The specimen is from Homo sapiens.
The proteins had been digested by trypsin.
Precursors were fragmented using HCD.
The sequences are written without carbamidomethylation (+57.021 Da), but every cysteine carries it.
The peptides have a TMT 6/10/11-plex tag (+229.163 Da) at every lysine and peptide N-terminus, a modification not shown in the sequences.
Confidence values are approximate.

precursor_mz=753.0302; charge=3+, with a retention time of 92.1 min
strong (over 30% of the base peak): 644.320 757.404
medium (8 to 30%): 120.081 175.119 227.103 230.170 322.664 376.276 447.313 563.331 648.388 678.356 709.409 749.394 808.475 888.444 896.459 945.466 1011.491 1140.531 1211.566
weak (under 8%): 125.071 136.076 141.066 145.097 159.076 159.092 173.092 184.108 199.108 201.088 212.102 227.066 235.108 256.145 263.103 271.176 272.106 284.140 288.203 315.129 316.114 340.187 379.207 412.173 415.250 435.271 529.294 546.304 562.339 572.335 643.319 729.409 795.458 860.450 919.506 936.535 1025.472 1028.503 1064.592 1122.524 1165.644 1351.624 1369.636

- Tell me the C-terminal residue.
  The residue is arginine (R).

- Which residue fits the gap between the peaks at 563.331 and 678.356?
  A residue mass of 115.027, that of aspartate (D), matches the observed gap of 115.025.

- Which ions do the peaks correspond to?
  y1 at 175.119; y2 at 288.203; y3 at 435.271; y4 at 563.331; y5 at 678.356; y6 at 749.394; y7 at 896.459; y8 at 1011.491; y9 at 1140.531; y10 at 1211.566; y12 at 1369.636; b2 at 415.250; b3 at 529.294; b4 at 644.320; b5 at 757.404; b6 at 888.444; b7 at 945.466; y2-NH3 at 271.176; y4-NH3 at 546.304; y9-H2O at 1122.524; y12-H2O at 1351.624; b8-H2O at 1028.503; a5 at 729.409; a6 at 860.450; int GT-H2O at 141.066; int TA-CO at 145.097; int GT at 159.076; int TA at 173.092; int AE at 201.088; int DF-CO at 235.108; int DF at 263.103; int ADQ at 315.129; int AED at 316.114; imm. F at 120.081; whole tag at 230.170

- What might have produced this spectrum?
  GQNDLMGTAEDFADQFLR (0.99)

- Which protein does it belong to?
  Surfeit locus protein 4 (SURF4, O15260), residues 2 to 19.